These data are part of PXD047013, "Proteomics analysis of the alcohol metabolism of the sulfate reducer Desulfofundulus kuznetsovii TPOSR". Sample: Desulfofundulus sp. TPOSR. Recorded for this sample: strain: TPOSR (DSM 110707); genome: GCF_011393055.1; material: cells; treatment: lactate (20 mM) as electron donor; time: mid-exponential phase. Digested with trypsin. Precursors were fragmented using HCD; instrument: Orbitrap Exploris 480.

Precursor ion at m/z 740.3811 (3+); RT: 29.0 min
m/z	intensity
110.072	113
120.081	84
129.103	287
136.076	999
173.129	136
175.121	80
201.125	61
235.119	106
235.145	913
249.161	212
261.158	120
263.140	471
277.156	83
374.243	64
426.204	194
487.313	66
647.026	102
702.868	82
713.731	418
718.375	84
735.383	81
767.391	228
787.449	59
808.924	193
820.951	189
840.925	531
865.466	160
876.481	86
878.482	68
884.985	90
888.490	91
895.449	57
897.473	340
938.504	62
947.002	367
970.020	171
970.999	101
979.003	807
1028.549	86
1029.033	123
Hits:
  YVYLFEEGRADM[Oxidation]KNLLGGK (prob. 99%)
Calculated mass: 2218.1092 Da
Bonds covered: 8 of 18
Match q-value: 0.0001
Observed mass: 2218.121 Da
Stretches of unproven order: E7-L15, G17-K19
Annotated peaks:
120.081: Imm-F
129.103: y1-H2O
136.076: Imm-Y
235.145: a2
249.161: int(YL-CO)
261.158: y3
263.140: b2
277.156: int(YL)
374.243: y4
426.204: b3
702.868: y13++
767.391: y14++
808.924: y15-CH4SO++
840.925: y15++
865.466: y16-CH4SO++
897.473: y16++
947.002: y17-CH4SO++
970.999: b16-H2O++
979.003: y17++
1028.549: y18++